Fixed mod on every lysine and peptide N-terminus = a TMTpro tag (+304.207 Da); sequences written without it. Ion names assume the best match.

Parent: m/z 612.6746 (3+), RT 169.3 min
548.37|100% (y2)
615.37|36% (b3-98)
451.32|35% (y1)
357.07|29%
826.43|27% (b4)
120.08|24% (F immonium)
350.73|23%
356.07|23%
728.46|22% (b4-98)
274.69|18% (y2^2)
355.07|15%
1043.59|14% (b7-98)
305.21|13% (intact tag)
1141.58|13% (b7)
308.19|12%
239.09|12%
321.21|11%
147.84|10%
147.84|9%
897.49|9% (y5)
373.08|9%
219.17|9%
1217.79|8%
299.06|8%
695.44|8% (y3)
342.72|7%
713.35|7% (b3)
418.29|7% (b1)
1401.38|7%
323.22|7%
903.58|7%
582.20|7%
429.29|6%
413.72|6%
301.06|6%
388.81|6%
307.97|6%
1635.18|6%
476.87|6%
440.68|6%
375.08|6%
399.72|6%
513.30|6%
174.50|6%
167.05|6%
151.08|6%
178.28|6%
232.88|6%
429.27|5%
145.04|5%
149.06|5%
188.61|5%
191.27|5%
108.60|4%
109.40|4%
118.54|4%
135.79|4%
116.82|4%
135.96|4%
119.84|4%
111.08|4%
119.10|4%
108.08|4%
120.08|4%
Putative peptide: LS[Phospho]QILSDFPK
Confidence: secure, 98%
Modifications: phosphorylation on S2; Elemental formula: C69[13C]14H137N14[15N]4O25P; Theoretical neutral mass: 1835.0091 Da; Matched intensity: 47%; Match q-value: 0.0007; Observed mass: 1835.002 Da; Residues the ladder does not order: S2-Q3, S6-D7

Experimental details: Conditions of this sample: fraction: 7. Protease: trypsin. Fragmentation: HCD.